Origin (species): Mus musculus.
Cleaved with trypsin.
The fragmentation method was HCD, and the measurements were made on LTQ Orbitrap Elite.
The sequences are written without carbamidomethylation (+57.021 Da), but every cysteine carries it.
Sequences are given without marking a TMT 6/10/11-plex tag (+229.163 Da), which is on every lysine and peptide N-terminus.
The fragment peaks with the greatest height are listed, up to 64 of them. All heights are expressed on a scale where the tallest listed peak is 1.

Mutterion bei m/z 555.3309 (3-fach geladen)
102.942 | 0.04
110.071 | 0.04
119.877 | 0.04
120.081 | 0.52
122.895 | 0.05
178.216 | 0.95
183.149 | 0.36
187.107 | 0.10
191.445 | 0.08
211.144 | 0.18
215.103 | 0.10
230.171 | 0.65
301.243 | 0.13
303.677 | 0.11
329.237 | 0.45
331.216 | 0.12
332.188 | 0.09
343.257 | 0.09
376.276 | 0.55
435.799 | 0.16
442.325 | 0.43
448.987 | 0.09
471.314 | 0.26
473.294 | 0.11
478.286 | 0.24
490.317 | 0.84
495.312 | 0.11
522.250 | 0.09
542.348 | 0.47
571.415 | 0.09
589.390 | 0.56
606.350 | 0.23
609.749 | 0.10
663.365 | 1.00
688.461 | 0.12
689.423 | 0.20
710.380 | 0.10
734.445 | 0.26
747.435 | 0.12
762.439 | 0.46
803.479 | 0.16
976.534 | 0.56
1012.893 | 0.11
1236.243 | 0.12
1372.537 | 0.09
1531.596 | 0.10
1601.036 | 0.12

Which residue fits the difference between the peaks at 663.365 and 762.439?
The match is valine (V): gap 99.074, residue mass 99.068.

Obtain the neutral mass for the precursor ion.
Multiplying (m/z − 1.00728) by 3 gives a neutral mass of 1662.971 Da.

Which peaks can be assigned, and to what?
y1 (376.276) | y2 (490.317) | y3 (589.390) | y4 (688.461) | y5 (803.479) | b1 (331.216) | b2 (478.286) | b3 (606.350) | b4 (663.365) | b5 (762.439) | b7 (976.534) | y2-NH3 (473.294) | a5 (734.445) | int(VD-CO) (187.107) | int(VD) (215.103) | Imm-F (120.081) | cleaved tag (230.171)

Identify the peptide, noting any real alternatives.
TFQGVVDVVNK
Assignment confidence: 99%
Other candidates: none in contention

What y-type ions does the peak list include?
y1, y2, y3, y4 and y5.